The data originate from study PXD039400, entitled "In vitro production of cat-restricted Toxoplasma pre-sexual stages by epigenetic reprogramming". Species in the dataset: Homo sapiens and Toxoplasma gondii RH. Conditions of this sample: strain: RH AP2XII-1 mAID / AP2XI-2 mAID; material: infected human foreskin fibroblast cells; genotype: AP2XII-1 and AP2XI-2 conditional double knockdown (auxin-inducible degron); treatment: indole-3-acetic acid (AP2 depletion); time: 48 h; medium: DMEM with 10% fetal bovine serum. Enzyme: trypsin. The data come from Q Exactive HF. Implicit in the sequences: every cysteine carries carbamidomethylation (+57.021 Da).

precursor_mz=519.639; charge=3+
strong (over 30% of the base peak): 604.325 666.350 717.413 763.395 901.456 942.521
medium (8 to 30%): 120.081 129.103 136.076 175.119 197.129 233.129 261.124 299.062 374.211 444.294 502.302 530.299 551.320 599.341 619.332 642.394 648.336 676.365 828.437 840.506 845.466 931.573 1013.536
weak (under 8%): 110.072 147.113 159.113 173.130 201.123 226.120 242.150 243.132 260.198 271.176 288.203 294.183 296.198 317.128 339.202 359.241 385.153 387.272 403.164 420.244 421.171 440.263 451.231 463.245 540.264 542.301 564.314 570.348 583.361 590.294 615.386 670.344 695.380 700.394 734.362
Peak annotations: 136.08 = Imm-Y, 175.12 = y1, 226.12 = int. PQ, 233.13 = int. PY-CO, 242.15 = int. QI, 261.12 = int. PY, 271.18 = y2-NH3, 288.20 = y2, 317.13 = int. CGV, 339.20 = int. LPQ, 374.21 = int. PYL, 387.27 = y3, 444.29 = y4, 463.25 = y8-NH3 2+, 502.30 = b4, 604.33 = y5, 615.39 = b5, 717.41 = y6, 828.44 = y7-NH3, 840.51 = b7, 845.47 = y7, 942.52 = y8
Candidates:
  IKPYLPQICGVIR - very strong, 99%
Elemental formula: C72H121N19O17S
Bonds covered: 9 of 12
Organism: Toxoplasma gondii
Order taken from the database: I1-Y4